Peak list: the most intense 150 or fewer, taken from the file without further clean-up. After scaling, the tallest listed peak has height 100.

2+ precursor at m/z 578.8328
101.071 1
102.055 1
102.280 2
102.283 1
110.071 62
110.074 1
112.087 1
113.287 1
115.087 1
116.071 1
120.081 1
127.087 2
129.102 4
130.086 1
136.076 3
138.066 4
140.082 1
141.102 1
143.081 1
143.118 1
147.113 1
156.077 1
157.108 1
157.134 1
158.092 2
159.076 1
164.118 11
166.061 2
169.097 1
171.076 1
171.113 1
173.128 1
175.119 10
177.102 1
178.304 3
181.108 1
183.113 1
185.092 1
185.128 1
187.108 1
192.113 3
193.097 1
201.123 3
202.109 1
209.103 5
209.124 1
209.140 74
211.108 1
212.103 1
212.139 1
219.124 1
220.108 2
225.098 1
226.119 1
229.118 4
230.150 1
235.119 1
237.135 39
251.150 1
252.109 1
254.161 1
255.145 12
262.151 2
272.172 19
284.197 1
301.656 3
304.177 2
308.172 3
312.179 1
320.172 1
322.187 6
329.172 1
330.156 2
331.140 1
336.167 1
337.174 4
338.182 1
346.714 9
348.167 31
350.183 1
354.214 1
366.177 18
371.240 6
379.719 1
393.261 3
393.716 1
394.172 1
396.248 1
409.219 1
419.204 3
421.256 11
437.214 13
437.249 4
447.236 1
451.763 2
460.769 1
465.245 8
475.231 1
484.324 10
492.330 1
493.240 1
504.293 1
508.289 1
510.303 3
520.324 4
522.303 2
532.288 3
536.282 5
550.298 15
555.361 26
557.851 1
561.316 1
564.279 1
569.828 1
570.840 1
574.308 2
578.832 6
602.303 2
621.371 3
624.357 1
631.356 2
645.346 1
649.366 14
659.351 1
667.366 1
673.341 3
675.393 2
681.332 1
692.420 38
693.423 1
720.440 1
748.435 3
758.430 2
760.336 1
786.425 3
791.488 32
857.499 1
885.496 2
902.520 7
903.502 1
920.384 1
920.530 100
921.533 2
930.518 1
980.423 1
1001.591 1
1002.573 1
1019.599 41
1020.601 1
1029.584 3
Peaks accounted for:
  175.119 y1
  272.172 y2
  371.240 y3
  484.324 y4
  555.361 y5
  692.420 y6
  346.714 y6^2
  791.488 y7
  396.248 y7^2
  920.530 y8
  460.769 y8^2
  1019.599 y9
  510.303 y9^2
  237.135 b2
  366.177 b3
  465.245 b4
  602.303 b5
  301.656 b5^2
  673.341 b6
  337.174 b6^2
  786.425 b7
  393.716 b7^2
  885.496 b8
  157.108 y1-H2O
  158.092 y1-NH3
  254.161 y2-H2O
  255.145 y2-NH3
  354.214 y3-NH3
  675.393 y6-NH3
  902.520 y8-H2O
  903.502 y8-NH3
  451.763 y8-H2O^2
  1001.591 y9-H2O
  1002.573 y9-NH3
  219.124 b2-H2O
  348.167 b3-H2O
  447.236 b4-H2O
  209.140 a2
  338.182 a3
  437.249 a4
  574.308 a5
  645.346 a6
  758.430 a7
  857.499 a8
  569.828 precursor-H2O^2
  578.832 precursor^2
  157.134 int AL-CO
  181.108 int HA-CO
  185.128 int AL
  201.123 int VE-CO
  209.103 int HA
  211.108 int VE-H2O
  229.118 int VE
  284.197 int ALV
  308.172 int VHA
  322.187 int HAL
  421.256 int VHAL
  437.214 int EVHA
  102.055 imm E
  110.071 imm H
  112.087 imm R-NH3
  693.423 y6 isotope
  921.533 y8 isotope
  1020.601 y9 isotope
Sequence: HVEVHALVPR
Confidence: 0.99
Alternative assignments: none close
Modifications: none
Calculated monoisotopic mass: 1155.6513 Da
Precursor error: -0.2 ppm
Bonds covered: 9 of 9
Precursor neutral mass: 1155.651 Da
Order not shown by the fragments: none

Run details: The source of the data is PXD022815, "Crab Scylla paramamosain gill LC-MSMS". The sample derives from Scylla paramamosain. Cleavage enzyme: trypsin. The instrument was Orbitrap Fusion Lumos, and the fragmentation method was HCD.